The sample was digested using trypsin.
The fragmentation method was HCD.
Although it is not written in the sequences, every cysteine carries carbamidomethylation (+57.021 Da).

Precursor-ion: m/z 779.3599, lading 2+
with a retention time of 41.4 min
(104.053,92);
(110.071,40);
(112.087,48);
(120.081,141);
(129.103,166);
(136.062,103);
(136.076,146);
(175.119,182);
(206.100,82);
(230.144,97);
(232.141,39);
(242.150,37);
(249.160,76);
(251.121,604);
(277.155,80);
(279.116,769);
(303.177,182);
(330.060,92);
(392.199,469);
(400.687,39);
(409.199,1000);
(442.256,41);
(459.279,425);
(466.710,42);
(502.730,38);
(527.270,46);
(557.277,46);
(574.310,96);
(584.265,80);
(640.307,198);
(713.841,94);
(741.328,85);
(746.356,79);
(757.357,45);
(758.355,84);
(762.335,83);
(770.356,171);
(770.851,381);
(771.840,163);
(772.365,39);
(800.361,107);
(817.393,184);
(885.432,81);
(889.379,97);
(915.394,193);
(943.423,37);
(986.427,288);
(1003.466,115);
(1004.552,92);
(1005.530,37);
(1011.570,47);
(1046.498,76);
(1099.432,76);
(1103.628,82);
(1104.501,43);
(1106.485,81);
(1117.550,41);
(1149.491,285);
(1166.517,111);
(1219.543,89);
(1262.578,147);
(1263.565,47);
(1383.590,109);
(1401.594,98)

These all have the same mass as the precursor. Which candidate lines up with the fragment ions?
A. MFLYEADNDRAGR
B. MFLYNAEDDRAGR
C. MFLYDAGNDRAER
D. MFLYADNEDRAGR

(D)
Matches (b and y ions) = 13 for A, 13 for B, 11 for C and 17 for D.

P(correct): 0.99
Peak annotations: 409.199 y7++, 279.116 b2, 251.121 a2, 392.199 b3, 459.279 y4, 770.851 precursor-NH3++, 986.427 y9-NH3, 1149.491 y10-NH3, 640.307 y11++, 915.394 y8-NH3, 817.393 y7, 303.177 y3, 175.119 y1, 770.356 precursor-H2O++, 1262.578 y11-NH3, 136.076 Imm-Y, 120.081 Imm-F, 1003.466 y9, 1166.517 y10, 1383.590 b12, 800.361 y7-NH3, 574.310 y5, 713.841 y12++, 104.053 Imm-M, 741.328 b6, 277.155 internal LY, 249.160 internal LY-CO, 1099.432 b9, 112.087 Imm-R-NH3, 557.277 y5-NH3, 466.710 y8++, 442.256 y4-NH3, 232.141 y2, 400.687 y7-NH3++